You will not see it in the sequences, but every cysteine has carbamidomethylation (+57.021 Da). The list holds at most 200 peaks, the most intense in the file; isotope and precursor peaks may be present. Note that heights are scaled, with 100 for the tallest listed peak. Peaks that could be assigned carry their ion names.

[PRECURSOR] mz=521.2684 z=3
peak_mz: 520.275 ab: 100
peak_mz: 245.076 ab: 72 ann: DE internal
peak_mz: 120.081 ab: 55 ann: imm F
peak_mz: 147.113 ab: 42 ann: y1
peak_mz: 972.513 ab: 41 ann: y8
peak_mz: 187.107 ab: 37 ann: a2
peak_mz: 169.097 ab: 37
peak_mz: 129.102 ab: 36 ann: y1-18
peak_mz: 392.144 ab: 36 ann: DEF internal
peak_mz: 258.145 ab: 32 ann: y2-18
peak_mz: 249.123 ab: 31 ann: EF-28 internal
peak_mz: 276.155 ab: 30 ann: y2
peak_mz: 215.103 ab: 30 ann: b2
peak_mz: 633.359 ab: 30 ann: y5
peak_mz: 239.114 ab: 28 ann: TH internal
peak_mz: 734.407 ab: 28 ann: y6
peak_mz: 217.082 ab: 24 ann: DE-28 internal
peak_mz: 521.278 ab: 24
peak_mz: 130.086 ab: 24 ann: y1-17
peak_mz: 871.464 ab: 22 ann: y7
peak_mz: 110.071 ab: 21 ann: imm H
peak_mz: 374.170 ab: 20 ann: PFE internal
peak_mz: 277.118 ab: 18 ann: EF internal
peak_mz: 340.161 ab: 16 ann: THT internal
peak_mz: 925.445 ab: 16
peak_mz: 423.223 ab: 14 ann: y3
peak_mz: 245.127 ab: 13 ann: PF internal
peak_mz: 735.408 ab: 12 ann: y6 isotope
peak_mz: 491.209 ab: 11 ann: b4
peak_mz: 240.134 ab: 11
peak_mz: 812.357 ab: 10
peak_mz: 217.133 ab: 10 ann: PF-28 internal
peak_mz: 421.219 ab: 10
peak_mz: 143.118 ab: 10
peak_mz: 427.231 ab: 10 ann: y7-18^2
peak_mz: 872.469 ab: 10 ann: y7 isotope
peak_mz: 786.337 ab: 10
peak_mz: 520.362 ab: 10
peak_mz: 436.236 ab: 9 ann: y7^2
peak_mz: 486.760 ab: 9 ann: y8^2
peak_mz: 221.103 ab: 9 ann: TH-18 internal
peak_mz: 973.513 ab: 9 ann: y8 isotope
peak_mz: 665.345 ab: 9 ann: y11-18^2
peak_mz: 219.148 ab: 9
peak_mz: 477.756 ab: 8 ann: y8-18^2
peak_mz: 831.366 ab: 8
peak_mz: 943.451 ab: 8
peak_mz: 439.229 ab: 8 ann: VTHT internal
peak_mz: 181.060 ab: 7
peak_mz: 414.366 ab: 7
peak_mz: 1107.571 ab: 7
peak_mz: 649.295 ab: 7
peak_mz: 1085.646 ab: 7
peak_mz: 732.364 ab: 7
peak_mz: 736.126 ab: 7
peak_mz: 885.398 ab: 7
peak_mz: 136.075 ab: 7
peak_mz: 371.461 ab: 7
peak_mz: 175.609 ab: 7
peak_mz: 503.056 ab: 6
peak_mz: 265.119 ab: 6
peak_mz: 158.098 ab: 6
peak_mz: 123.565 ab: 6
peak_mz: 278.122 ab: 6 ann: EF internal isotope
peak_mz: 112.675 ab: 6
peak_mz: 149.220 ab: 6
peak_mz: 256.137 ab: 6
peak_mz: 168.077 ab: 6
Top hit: VDEFVTHTLPFEK, 0.98
Mods: none
Formula: C73H108N16O22
Theoretical neutral mass: 1560.7824 Da
Explained intensity: 68%
Bonds covered: 9 of 12
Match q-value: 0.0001
Observed mass: 1560.783 Da

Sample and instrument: The origin of the sample is Sparus aurata. Sample details: material: liver; trial: overcrowding; time: 54 days. Cleaved with trypsin. The experiment used Q Exactive as its mass spectrometer.